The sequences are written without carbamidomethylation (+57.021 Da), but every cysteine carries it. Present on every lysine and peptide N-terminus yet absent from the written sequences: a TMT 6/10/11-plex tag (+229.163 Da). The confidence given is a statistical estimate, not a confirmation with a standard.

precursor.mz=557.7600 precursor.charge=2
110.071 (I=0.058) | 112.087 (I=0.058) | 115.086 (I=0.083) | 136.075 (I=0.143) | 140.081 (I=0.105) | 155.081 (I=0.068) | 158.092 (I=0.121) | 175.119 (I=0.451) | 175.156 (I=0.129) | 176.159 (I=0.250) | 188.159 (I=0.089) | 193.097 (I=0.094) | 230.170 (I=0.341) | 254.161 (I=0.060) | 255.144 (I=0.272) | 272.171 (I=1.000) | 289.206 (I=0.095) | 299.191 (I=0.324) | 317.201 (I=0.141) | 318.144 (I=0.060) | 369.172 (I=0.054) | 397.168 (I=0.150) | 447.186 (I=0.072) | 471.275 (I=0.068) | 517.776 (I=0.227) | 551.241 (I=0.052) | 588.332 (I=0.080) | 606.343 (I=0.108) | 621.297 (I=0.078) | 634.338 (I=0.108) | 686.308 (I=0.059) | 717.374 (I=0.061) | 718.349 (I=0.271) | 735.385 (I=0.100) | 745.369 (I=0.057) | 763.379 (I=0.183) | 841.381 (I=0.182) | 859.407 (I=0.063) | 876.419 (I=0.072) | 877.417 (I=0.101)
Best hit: S[+79.9663]PGYEPR [confident]
Modifications: phosphorylation on S1 | Calculated mass: 1113.5059 Da | Explained intensity: 54% | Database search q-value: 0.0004 | Taxon: Homo sapiens | Observed mass: 1113.505 Da
Annotated peaks:
110.071 (I=0.058) none | 112.087 (I=0.058) imm. R-NH3 | 115.086 (I=0.083) none | 136.075 (I=0.143) imm. Y | 140.081 (I=0.105) none | 155.081 (I=0.068) int PG | 158.092 (I=0.121) y1-NH3 | 175.119 (I=0.451) y1 | 175.156 (I=0.129) none | 176.159 (I=0.250) none | 188.159 (I=0.089) none | 193.097 (I=0.094) none | 230.170 (I=0.341) intact tag | 254.161 (I=0.060) y2-H2O | 255.144 (I=0.272) y2-NH3 | 272.171 (I=1.000) y2 | 289.206 (I=0.095) none | 299.191 (I=0.324) none | 317.201 (I=0.141) none | 318.144 (I=0.060) int PGY | 369.172 (I=0.054) a1 | 397.168 (I=0.150) b1 | 447.186 (I=0.072) int PGYE | 471.275 (I=0.068) none | 517.776 (I=0.227) none | 551.241 (I=0.052) b3 | 588.332 (I=0.080) none | 606.343 (I=0.108) none | 621.297 (I=0.078) y5 | 634.338 (I=0.108) none | 686.308 (I=0.059) none | 717.374 (I=0.061) none | 718.349 (I=0.271) y6 | 735.385 (I=0.100) none | 745.369 (I=0.057) b5-H3PO4 | 763.379 (I=0.183) none | 841.381 (I=0.182) none | 859.407 (I=0.063) none | 876.419 (I=0.072) none | 877.417 (I=0.101) none

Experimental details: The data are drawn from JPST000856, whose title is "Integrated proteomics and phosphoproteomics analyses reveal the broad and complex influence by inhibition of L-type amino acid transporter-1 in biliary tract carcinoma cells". Organism: Homo sapiens. Sample conditions: strain: KKU-100; material: biliary tract cancer cells; extract: IMAC phosphopeptide enrichment. Cleaved with trypsin. Data were collected on Q Exactive.